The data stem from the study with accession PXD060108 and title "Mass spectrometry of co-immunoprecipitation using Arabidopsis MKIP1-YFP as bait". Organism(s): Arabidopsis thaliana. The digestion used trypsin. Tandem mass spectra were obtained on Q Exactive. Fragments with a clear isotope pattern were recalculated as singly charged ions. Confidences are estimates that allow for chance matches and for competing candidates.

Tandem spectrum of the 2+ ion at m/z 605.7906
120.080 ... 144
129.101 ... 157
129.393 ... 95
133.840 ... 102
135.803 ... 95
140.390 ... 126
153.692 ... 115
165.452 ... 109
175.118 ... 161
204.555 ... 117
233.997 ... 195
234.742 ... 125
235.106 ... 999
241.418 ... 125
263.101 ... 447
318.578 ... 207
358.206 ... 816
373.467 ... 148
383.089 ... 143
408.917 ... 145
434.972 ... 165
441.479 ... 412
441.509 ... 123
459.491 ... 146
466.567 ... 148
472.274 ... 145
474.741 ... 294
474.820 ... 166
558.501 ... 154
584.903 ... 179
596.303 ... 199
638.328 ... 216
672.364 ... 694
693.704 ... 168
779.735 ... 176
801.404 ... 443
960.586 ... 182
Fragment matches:
358.21: y3
672.36: y6
801.40: y7
474.74: y8++
263.10: b2
129.10: y1-H2O
235.11: a2
120.08: imm. F
Best hit: DFFEGKEPNK (90%)
Molecular formula: C55H79N13O18
Calculated mass: 1209.5666 Da
Mass error: +0.0 ppm
Explained intensity: 47%
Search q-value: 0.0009
Measured neutral mass: 1209.567 Da